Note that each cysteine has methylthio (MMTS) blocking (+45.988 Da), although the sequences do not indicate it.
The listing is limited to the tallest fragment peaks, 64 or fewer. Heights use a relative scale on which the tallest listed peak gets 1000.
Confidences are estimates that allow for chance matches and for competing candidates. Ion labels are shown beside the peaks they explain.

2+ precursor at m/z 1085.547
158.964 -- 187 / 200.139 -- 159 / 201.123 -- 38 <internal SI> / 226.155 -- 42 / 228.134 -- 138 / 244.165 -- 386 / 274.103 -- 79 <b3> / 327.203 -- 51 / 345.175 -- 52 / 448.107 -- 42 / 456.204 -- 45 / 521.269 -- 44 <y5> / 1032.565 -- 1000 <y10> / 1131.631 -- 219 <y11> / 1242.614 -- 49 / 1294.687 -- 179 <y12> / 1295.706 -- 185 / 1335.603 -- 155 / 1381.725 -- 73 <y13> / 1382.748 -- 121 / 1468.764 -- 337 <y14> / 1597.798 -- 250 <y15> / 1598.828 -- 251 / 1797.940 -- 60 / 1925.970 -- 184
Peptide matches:
#1 ASDVSIESSYVPLTTVATSSR (90%)
Chemical formula: C92H152N24O36; Calculated monoisotopic mass: 2169.0801 Da; Backbone bonds with an ion: 8 of 20; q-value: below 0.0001; Protein: Probable serine/threonine-protein kinase HSL1 (HSL1, P34244); Location: 944-964; Neutral mass: 2169.079 Da; Order not shown by the fragments: A1-D3, V4-I6, P12-V16, A17-R21

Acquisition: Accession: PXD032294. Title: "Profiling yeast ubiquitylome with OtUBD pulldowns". Sampled organism(s): Saccharomyces cerevisiae. Experimental condition: material: whole cell lysate, affinity pulldown eluate; medium: YPD; time: mid-exponential phase. Proteolysis: trypsin. The instrument in this experiment was Q Exactive.